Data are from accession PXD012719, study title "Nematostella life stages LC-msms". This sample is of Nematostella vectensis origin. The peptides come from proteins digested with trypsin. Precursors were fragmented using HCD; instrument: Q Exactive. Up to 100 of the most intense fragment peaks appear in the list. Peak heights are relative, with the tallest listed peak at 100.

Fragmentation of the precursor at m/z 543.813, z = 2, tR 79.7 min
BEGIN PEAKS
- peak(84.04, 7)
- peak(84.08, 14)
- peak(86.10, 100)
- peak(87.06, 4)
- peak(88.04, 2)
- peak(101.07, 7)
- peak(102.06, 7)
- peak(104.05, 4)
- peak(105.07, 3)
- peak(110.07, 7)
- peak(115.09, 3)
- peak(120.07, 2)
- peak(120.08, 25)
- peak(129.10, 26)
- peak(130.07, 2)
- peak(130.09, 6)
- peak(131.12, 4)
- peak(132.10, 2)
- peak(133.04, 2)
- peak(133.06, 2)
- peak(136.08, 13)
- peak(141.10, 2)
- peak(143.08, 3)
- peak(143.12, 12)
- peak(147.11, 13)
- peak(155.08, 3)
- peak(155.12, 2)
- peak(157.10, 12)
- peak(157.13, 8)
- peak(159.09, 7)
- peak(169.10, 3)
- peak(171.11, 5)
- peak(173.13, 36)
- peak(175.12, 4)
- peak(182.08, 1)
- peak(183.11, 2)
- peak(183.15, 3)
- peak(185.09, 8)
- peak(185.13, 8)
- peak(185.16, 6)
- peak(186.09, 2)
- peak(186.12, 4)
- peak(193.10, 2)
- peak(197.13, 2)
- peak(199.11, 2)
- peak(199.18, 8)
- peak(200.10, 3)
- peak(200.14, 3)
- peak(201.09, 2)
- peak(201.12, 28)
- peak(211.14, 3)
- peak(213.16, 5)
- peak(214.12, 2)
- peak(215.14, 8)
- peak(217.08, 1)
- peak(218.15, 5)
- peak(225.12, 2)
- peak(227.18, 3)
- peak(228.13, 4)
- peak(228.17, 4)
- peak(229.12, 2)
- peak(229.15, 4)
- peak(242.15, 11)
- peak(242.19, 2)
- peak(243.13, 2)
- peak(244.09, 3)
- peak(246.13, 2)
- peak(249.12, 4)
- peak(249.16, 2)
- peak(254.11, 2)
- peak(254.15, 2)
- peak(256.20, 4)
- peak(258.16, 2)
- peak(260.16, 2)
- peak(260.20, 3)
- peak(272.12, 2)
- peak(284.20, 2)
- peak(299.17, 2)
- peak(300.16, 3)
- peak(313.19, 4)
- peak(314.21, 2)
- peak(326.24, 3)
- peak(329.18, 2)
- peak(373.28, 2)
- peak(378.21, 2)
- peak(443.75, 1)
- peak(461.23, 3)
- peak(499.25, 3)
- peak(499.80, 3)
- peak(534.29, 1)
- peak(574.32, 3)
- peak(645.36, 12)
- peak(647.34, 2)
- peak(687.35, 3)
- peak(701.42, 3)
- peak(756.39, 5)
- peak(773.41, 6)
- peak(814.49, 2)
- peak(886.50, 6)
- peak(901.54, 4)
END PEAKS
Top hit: SLLQALNEAK, very high
Formula: C47H83N13O16
Monoisotopic mass: 1085.6081 Da
Matched intensity: 51%
Cleavages seen: 7 of 9
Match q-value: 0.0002
Explained peaks: {"84.04": "imm(E-H2O)", "84.08": "imm(K-NH3)", "86.10": "imm(L/I)", "87.06": "imm(N)", "101.07": "imm(Q)", "102.06": "imm(E)", "129.10": "y1-H2O", "130.09": "y1-NH3", "147.11": "y1", "173.13": "a2", "183.11": "b2-H2O", "200.14": "y2-H2O", "201.12": "b2", "218.15": "y2", "299.17": "internal ALN", "313.19": "internal LQA", "314.21": "b3", "329.18": "y3-H2O", "378.21": "y7-H2O++", "443.75": "y8++", "461.23": "y4", "574.32": "y5", "645.36": "y6", "756.39": "y7-NH3", "773.41": "y7", "886.50": "y8"}